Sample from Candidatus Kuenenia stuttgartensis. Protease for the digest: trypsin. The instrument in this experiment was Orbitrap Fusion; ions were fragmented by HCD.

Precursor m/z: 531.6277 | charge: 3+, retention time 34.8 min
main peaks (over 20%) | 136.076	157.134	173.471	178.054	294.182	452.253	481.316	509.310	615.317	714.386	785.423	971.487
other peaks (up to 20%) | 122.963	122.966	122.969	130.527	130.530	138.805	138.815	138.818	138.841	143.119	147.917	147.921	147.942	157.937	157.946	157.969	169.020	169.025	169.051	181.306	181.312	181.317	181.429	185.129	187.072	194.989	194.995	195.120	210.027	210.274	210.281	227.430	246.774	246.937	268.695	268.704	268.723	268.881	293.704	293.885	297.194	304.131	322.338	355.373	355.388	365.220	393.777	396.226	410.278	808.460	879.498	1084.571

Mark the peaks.
136.076 imm. Y
157.134 a(2)
185.129 b(2)
294.182 y(2)
365.220 y(3)
396.226 b(5)
452.253 y(4)
481.316 a(6)
509.310 b(6)
615.317 y(5)
714.386 y(6)
785.423 y(7)
808.460 b(9)
879.498 b(10)
971.487 y(9)
1084.571 y(10)

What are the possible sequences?
- ALGPGLLGEAVYSAFK [99%]

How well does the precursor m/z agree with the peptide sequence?
The calculated m/z comes out at 531.6276, for an error of +0.2 ppm.

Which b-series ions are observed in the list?
b2, b5, b6, b9 and b10.